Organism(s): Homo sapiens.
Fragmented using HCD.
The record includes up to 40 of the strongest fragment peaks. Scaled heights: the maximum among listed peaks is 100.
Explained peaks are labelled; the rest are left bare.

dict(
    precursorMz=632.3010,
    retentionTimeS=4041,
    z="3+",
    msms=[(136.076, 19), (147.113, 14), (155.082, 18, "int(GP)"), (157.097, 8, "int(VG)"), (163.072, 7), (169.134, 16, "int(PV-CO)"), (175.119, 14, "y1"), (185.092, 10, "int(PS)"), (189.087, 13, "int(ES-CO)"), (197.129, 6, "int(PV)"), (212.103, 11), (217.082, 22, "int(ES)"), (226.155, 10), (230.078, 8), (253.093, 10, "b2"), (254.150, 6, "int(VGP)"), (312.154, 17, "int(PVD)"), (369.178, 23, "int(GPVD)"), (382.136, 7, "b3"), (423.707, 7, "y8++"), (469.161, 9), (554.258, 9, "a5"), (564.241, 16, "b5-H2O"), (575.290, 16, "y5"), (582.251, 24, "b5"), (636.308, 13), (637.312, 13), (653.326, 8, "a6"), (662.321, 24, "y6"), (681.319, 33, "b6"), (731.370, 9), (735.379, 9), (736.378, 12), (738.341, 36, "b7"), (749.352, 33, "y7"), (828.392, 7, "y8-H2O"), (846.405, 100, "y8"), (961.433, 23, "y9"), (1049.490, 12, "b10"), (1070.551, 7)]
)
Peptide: HDESLVGPVDPSSGQQSR
Confidence in the match: very high
Mods: none
Formula: C77H123N25O31
Calculated mass: 1893.8817 Da
Precursor error: -0.3 ppm
Bonds covered: 11 of 17
Organism: Homo sapiens
Order not shown by the fragments: H1-D2, S4-L5, P8-V9, G14-S17